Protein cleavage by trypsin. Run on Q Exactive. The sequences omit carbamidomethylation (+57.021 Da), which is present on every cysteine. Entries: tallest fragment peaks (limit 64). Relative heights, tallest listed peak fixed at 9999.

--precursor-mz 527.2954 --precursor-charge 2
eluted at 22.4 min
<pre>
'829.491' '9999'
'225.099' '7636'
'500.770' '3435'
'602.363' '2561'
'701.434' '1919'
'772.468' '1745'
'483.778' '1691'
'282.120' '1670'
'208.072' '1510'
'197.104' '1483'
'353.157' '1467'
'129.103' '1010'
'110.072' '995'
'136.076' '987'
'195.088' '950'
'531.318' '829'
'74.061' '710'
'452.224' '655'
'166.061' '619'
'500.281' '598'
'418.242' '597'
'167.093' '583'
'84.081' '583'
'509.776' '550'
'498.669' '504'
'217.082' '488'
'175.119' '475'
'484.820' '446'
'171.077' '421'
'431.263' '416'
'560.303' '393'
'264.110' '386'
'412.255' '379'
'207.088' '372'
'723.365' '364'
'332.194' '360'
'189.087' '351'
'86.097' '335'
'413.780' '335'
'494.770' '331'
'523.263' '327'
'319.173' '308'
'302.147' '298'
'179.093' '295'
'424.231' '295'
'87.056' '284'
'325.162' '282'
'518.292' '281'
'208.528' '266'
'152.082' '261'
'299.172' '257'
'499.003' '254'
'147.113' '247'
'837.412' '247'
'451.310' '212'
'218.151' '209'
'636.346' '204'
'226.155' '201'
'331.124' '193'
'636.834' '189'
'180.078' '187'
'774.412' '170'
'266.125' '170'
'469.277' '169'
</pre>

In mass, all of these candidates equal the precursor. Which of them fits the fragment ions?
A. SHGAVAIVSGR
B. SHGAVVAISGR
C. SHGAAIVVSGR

A - SHGAVAIVSGR.

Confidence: 99%
Fragment assignments:
m/z 86.097: Imm-L/I
m/z 110.072: Imm-H
m/z 167.093: internal HG-CO
m/z 175.119: y_1
m/z 195.088: internal HG
m/z 197.104: a_2
m/z 207.088: b_2-H2O
m/z 225.099: b_2
m/z 264.110: b_3-H2O
m/z 266.125: internal HGA
m/z 282.120: b_3
m/z 299.172: internal GAVA
m/z 302.147: y_3-NH3
m/z 319.173: y_3
m/z 325.162: a_4
m/z 353.157: b_4
m/z 418.242: y_4
m/z 424.231: a_5
m/z 452.224: b_5
m/z 483.778: y_10²⁺
m/z 518.292: p-H2O²⁺
m/z 523.263: b_6
m/z 602.363: y_6
m/z 636.346: b_7
m/z 701.434: y_7
m/z 772.468: y_8
m/z 829.491: y_9
Probably co-isolated: TDNYEVNAK, 2+, precursor 527.25. Ions: y_1 147.113, b_2 217.082, y_2 218.151, b_3 331.124, y_3 332.194, y_4 431.263, y_5 560.303, y_6 723.365, y_7 837.412